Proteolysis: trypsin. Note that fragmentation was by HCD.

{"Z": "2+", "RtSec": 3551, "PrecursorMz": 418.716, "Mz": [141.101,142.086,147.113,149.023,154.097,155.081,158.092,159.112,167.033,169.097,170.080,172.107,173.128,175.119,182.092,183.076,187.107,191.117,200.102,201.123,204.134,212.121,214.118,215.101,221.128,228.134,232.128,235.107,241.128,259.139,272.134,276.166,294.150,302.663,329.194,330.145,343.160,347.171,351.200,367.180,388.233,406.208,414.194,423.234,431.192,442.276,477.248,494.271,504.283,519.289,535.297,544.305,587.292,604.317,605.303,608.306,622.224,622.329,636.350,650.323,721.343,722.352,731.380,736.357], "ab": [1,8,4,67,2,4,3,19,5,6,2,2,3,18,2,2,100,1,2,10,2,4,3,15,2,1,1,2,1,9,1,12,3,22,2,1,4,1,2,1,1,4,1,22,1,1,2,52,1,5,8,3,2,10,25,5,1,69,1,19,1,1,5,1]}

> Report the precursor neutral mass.
The neutral mass is 835.417 Da, from (m/z − 1.00728) × 2.

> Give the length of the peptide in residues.
The peptide has 7 residues.

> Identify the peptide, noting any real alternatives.
DVQAFTR
Assignment confidence: 99%
Close rivals: nothing close

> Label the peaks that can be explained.
187.107,a2
622.329,y5
494.271,y4
605.303,y5-NH3
423.234,y3
302.663,y5-H2O++
175.119,y1
215.101,b2
276.166,y2
604.317,y5-H2O
259.139,y2-NH3
343.160,b3
406.208,y3-NH3
158.092,y1-NH3
200.102,internal QA
172.107,internal QA-CO
477.248,y4-NH3
347.171,internal QAF
228.134,internal VQ
414.194,b4

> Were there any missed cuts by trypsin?
Missed sites: 0.

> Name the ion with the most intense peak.
Peak m/z 187.107 -> a2: the first 2 residues (DV), charge 1+, minus CO.

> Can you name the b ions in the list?
b2, b3 and b4.